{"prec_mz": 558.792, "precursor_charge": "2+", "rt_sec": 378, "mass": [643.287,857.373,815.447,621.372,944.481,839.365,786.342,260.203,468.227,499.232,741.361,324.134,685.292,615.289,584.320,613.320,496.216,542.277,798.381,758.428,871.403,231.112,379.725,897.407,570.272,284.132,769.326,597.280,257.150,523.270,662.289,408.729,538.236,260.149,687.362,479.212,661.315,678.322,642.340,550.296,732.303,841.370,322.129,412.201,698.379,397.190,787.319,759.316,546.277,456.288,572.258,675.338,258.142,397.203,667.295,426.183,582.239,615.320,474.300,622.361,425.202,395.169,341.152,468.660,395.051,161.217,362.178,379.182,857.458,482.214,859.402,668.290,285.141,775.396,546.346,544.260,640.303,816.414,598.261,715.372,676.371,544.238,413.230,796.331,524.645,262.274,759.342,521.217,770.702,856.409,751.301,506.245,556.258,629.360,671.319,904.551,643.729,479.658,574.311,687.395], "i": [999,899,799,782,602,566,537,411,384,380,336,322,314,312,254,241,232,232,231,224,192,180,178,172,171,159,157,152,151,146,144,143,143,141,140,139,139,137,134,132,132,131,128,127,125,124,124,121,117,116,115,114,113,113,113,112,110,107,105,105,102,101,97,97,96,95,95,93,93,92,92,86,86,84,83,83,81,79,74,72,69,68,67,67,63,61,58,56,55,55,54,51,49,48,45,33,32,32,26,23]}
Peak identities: {"y4": 474.300, "y5 +F": 621.372, "y6 +H": 758.428, "y7 +G": 815.447, "y8 +E": 944.481, "y9^2+ +T": 523.270, "b5": 496.216, "b6 +F": 643.287, "b8 +VD": 857.373, "y4-18": 456.288, "b4-18": 341.152, "b8-18": 839.365, "a6": 615.289, "int EGH": 324.134, "int HFVD": 499.232}
Candidate sequences:
* ATEGHFVDLK, probability 0.99
PTMs: none; Elemental formula: C50H77N13O16; Monoisotopic mass: 1115.5611 Da; Bonds covered: 7 of 9; Neutral mass: 1115.569 Da

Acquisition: Proteolytic enzyme: trypsin.